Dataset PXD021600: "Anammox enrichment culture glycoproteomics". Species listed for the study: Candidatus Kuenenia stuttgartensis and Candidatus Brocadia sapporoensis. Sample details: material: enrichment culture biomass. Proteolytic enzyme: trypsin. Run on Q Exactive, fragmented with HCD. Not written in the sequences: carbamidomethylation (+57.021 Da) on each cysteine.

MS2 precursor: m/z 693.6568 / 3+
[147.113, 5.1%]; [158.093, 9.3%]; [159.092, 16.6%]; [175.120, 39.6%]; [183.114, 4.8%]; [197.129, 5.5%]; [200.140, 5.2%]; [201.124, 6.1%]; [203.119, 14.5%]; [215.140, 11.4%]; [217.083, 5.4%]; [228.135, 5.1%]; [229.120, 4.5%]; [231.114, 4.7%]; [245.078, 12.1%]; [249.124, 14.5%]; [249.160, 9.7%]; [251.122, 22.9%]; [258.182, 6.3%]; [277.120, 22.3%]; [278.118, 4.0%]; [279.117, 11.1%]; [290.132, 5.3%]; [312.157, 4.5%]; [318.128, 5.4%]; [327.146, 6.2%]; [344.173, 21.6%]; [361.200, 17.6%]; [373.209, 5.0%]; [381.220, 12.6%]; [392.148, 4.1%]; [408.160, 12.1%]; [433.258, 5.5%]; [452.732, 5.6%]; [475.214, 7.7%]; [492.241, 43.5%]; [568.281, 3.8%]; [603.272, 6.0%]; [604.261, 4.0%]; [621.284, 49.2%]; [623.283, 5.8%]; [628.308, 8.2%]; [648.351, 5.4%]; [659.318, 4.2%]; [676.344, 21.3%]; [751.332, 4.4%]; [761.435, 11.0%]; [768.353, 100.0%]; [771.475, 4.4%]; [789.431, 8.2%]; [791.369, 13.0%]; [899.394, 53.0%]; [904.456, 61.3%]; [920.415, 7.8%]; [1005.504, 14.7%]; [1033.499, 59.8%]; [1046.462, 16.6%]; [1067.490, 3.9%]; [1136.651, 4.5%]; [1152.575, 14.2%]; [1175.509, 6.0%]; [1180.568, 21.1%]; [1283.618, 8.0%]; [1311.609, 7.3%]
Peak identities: y1 at 175.120, y2 at 361.200, y3 at 492.241, y4 at 621.284, y5 at 768.353, y6 at 899.394, y7 at 1046.462, y8 at 1175.509, b3 at 433.258, b5 at 676.344, b6 at 789.431, b7 at 904.456, b7^2+ at 452.732, b8 at 1033.499, b9 at 1180.568, b10 at 1311.609, y1-NH3 at 158.093, y2-NH3 at 344.173, y3-NH3 at 475.214, y4-H2O at 603.272, y4-NH3 at 604.261, y5-NH3 at 751.332, b5-NH3 at 659.318, a2 at 249.160, a5 at 648.351, a6 at 761.435, a8 at 1005.504, a9 at 1152.575, a10 at 1283.618, int. NL-CO at 200.140, int. LD-CO at 201.124, int. DE-CO at 217.083, int. NL at 228.135, int. LD at 229.120, int. DE at 245.078, int. EF-CO at 249.124, int. FM-CO at 251.122, int. EF at 277.120, int. FM at 279.117, int. MW-CO at 290.132, int. MW at 318.128, int. DEF at 392.148, int. EFM at 408.160, imm. W at 159.092
Proposed peptide: LYRENLDEFMFEMWR (99%)
Elemental formula: C95H135N23O26S2 | Error: +4.6 ppm | Explained intensity: 85% | Species: Kuenenia stuttgartiensis | Residues whose order the peaks leave open: L1-R3, E4-N5